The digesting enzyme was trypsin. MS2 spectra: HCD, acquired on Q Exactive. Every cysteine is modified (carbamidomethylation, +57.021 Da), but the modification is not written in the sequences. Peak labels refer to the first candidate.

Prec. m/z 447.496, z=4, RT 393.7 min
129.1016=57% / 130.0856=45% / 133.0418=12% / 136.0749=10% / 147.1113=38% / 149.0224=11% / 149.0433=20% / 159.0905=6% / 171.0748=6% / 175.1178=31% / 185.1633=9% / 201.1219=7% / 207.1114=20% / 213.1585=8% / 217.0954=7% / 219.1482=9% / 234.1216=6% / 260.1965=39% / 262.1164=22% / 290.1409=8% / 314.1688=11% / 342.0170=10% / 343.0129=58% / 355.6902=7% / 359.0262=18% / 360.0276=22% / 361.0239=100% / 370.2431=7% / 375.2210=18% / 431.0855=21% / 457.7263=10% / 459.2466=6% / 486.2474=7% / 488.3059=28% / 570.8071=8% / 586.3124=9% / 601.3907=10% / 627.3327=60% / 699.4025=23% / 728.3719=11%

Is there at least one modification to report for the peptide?
No, none to report.

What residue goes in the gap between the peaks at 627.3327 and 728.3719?
Gap: 101.0392 | Match: threonine (T) | Residue mass: 101.0477

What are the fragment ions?
y1 at 175.12 | y5^2 at 314.17 | y6-H2O^2 at 355.69 | b3 at 370.24 | y3 at 459.25 | y8-H2O^2 at 486.25 | b5 at 586.31 | y5 at 627.33 | b6 at 699.40 | y6 at 728.37

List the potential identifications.
KQIESLVFNTPAFHR - 99%

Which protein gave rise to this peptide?
Acyl-coenzyme A oxidase (TRIADDRAFT_64114, B3S2B5, Trichoplax adhaerens), residues 34 to 48.